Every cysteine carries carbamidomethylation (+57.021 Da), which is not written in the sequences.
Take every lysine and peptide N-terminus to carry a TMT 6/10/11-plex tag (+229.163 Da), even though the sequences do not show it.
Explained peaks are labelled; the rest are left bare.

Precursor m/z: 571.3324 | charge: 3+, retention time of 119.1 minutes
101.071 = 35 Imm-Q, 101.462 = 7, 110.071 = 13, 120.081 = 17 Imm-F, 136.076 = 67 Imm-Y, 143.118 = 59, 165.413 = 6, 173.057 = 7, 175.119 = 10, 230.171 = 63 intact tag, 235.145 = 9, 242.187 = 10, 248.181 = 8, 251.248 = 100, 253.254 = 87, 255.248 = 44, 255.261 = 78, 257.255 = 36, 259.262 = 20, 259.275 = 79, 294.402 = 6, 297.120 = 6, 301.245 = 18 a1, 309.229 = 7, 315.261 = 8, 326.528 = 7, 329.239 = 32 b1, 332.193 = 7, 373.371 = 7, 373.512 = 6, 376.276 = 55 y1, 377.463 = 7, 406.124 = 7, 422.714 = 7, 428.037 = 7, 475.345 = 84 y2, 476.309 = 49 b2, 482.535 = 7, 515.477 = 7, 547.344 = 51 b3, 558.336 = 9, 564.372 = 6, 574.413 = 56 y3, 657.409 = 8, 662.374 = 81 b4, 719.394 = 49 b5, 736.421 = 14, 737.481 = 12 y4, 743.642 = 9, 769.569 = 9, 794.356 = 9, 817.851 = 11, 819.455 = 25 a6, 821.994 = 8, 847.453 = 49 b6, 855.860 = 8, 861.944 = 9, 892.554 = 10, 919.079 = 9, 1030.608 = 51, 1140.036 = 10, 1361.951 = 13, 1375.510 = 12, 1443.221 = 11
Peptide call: VFAN[Deamidated]GQQYVVK - almost certain, 99%
Modified residues: deamidation on N4
Calculated mass: 1710.9711 Da
Precursor error: +2.5 ppm
Intensity explained: 46%
Backbone bonds with an ion: 10 of 10
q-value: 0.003
Source protein: Uncharacterized protein (MGAL_10B068679, A0A8B6CG35)
Residues: 63-73
Protein's organism: Mytilus galloprovincialis
Precursor neutral mass: 1710.975 Da
Order not shown by the fragments: none

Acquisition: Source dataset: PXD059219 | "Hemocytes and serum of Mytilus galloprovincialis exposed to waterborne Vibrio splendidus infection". Derived from Mytilus galloprovincialis. Hemolymph pools centrifuged into hemocytes and serum; urea/thiourea/CHAPS lysis, acetone precipitation, TCEP/IAA, trypsin digestion; TMT-10plex labelling (5 control, 5 infected), high-pH reversed-phase fractionation into 8 fractions; nanoLC-MS/MS on LTQ-Orbitrap Elite. Recorded for this sample: run type: fraction series; material: hemocytes; tmt mix: 5 control and 5 Vibrio splendidus infected pools; fraction: high pH fraction 6. The protein sample was treated with trypsin for digestion. Measurements were performed with LTQ Orbitrap Elite as the instrument.